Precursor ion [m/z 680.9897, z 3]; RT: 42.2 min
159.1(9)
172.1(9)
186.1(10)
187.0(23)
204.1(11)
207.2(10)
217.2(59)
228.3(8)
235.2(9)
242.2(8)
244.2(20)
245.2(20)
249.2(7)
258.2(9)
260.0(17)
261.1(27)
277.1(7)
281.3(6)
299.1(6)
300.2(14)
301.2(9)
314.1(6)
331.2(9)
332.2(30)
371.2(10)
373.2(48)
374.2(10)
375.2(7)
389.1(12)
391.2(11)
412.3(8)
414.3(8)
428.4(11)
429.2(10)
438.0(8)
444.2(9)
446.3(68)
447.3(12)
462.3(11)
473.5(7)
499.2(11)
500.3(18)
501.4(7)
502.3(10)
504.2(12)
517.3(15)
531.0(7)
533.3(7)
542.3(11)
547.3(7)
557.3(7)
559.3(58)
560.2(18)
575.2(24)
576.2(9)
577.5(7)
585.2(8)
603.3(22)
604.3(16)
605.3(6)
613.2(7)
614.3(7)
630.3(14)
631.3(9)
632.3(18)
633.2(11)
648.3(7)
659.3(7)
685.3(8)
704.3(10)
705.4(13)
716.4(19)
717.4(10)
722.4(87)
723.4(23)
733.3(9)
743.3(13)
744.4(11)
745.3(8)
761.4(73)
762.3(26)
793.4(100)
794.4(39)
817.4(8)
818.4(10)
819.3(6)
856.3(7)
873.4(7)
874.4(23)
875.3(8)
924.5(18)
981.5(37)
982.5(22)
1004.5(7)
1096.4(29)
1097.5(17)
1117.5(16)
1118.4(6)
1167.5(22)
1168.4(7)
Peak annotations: 217.2 (a2), 244.2 (y2-17), 245.2 (b2), 261.1 (y2), 314.1 (y3-18), 332.2 (y3), 373.2 (b3), 374.2 (b3 13C), 446.3 (y4), 447.3 (y4 13C), 473.5 (b9^2+), 504.2 (b4), 547.3 (a5), 557.3 (b5-18), 559.3 (y5), 560.2 (y5 13C), 575.2 (b5), 576.2 (b5 13C), 632.3 (b6), 705.4 (y13^2+ or y6-17), 722.4 (y6), 723.4 (y6 13C), 743.3 (b7-18), 761.4 (b7), 762.3 (b7 13C), 793.4 (y7), 794.4 (y7 13C), 856.3 (b8-18), 874.4 (b8), 875.3 (b8 13C), 924.5 (y8), 981.5 (y9), 982.5 (y9 13C), 1117.5 (b11), 1118.4 (b11 13C), 1167.5 (y11), 1168.4 (y11 13C)
Call: MIQMAGEIADGMAYLNANK, probability 99%
Modified residues: none | Formula: C86H141N23O28S3 | Precursor error: -0.3 ppm | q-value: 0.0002

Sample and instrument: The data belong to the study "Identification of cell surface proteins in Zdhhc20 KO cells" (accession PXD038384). The sample material stems from Mus musculus. ZDHHC20, a palmitoyl transferase found in an shRNA screen to promote the metastatic outgrowth of pancreatic cancer cells, was knocked out by CRISPR/Cas9 in mouse pancreatic cancer cells. The cell surface proteome of the knockout cells was compared with that of the parental cells. Conditions of this sample: material: pancreatic cancer cells; genotype: wild type (parental); extract: cell surface biotinylation enrichment. Proteins were subjected to digestion with trypsin. The measurements used Orbitrap Fusion Lumos as the mass spectrometer and HCD for fragmentation. Fragment masses are of low resolution, good to about 0.5 m/z.